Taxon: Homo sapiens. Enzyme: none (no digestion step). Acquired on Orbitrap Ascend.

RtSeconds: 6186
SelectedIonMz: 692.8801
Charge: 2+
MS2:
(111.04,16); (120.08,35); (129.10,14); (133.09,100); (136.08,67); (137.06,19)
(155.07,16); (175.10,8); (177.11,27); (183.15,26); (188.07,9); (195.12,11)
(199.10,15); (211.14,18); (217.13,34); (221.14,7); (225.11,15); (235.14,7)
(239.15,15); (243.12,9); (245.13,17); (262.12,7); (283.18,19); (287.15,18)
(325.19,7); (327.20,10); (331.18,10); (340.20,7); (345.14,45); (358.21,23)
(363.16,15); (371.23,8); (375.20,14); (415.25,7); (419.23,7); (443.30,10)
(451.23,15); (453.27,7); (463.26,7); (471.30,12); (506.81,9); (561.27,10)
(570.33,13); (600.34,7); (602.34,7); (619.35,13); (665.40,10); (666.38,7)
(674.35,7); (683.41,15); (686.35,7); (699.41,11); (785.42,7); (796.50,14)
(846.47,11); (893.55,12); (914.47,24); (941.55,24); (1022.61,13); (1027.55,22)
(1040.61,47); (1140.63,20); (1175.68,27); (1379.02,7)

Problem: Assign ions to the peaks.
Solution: 345.14 y2, 686.35 y5, 785.42 y6, 914.47 y7, 1027.55 y8, 1140.63 y9, 619.35 y10++, 245.13 b2, 358.21 b3, 471.30 b4, 600.34 b5, 699.41 b6, 941.55 b8, 1040.61 b9, 602.34 b10++, 340.20 b3-H2O, 1022.61 b9-H2O, 217.13 a2, 443.30 a4, 183.15 internal-PL-CO, 211.14 internal-PL, 453.27 internal-PLIE, 666.38 internal-PLIEVN, 120.08 immonium F, 136.08 immonium Y

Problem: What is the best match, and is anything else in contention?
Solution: FPLIEVNKVYY
Certainty: 0.99
Close rivals: -

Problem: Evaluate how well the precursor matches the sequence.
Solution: The calculated m/z is 692.8792, so the error is +1.3 ppm.

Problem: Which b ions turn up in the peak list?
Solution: b2, b3, b4, b5, b6, b8, b9 and b10.

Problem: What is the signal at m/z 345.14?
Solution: That peak, m/z 345.14, is y2: the last 2 residues (YY), charge 1+.

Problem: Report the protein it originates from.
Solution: Replication protein A 70 kDa DNA-binding subunit (RPA1, P27694), residues 246 to 256.